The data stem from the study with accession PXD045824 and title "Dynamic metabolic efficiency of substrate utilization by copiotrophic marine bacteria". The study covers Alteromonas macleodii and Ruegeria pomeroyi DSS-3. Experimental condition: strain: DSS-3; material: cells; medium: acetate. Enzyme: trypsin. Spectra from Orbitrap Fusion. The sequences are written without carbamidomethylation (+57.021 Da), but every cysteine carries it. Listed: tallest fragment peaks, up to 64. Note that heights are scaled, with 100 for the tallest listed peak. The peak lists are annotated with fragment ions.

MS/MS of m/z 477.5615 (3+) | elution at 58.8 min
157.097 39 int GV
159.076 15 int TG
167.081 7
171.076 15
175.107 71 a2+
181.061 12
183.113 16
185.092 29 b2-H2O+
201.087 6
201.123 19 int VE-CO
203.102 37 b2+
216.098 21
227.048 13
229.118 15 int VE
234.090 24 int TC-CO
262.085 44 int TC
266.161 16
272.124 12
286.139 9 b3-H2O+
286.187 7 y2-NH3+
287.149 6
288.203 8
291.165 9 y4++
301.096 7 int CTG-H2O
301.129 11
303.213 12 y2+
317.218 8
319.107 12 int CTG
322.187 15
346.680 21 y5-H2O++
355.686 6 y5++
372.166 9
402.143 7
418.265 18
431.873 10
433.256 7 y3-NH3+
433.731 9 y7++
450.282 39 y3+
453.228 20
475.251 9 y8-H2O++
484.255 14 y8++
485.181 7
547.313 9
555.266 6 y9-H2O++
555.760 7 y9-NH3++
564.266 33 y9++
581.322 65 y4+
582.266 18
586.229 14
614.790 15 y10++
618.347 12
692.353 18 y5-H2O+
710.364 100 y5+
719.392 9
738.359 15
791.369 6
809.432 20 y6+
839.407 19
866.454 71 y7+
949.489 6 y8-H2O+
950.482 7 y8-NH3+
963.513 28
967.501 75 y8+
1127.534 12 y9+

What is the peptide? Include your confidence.
TTTCTGVEMFRK (near certain, 99%)
Looks chimeric with: SQVEAYHKPFTAETGIK, charge 4, m/z 477.25; its peaks: b2+ (216.098), y3+ (317.218), y4+ (418.265), y6+ (618.347), y7+ (719.392), y9+ (963.513)